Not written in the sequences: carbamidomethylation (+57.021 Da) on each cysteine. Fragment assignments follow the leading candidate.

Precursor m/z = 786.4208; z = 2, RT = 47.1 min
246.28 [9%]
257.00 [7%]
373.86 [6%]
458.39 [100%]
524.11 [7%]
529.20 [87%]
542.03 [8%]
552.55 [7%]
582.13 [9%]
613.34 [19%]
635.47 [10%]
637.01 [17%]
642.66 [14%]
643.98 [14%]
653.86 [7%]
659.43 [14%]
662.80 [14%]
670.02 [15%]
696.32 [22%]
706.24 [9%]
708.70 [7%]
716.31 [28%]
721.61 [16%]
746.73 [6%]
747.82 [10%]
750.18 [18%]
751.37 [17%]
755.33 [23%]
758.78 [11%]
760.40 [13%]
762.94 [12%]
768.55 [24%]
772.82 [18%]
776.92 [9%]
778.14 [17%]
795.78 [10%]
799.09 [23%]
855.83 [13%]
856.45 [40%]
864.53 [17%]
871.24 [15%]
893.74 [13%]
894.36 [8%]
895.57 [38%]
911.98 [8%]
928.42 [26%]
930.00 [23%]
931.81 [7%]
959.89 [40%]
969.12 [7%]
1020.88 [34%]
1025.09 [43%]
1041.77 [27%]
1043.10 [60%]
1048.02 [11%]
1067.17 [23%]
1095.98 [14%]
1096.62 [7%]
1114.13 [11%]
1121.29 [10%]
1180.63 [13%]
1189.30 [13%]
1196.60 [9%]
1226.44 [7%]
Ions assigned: 458.39 y3; 529.20 y4; 856.45 y7; 716.31 b6; 755.33 y6; 1180.63 y10; 1096.62 b10-H2O; 373.86 b3-H2O
Matches:
- EFDPNITIIAPWR (99%)
Mods: none
Calculated monoisotopic mass: 1570.8144 Da
Precursor mass error: +8.1 ppm
Cleavages seen: 5 of 12
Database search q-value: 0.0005

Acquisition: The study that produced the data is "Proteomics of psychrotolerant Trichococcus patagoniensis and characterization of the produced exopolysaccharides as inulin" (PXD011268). Organism(s): Trichococcus patagoniensis. Sample details: strain: DSM 18806T; material: cells; treatment: growth at 30 °C; extract: French press lysate, in-gel tryptic digest; fraction: gel slice b. Enzyme used for proteolysis: trypsin. Fragmentation by CID; spectra measured on LTQ Orbitrap. Low-resolution MS/MS; allow 0.5 m/z on fragment masses.